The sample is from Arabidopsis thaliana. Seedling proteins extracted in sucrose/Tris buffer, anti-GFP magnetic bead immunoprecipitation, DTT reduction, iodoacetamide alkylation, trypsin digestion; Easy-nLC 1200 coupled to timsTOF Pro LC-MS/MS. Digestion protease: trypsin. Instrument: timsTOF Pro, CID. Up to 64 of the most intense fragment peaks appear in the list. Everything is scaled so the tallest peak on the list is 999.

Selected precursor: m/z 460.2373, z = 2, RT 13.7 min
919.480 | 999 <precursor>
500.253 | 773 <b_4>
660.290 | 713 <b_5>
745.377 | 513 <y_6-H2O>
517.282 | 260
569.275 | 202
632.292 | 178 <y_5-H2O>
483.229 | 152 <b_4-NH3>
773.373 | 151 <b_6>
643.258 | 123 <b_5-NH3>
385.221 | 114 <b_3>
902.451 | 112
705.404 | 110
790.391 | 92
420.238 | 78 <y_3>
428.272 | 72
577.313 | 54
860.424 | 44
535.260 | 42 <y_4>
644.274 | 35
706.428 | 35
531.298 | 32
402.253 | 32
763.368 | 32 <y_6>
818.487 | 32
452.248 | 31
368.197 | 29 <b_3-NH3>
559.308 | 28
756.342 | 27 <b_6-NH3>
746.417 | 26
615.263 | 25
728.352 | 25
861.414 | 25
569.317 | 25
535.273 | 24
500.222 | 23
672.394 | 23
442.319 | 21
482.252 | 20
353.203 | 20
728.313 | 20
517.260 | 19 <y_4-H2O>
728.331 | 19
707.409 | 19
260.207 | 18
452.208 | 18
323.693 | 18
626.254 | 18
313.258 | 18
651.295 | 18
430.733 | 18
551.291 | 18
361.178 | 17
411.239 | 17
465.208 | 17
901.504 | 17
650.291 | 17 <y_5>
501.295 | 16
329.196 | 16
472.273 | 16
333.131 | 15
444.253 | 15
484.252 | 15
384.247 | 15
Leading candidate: RLDDC[Carbamidomethyl]LK
Assignment confidence: 99%
Next best: none close
Mods: carbamidomethylation on C5
Precursor error: +0.8 ppm
Intensity explained: 69%
Cleavages seen: 6 of 6
Neutral mass: 918.460 Da
Order not fixed by the main ion series: none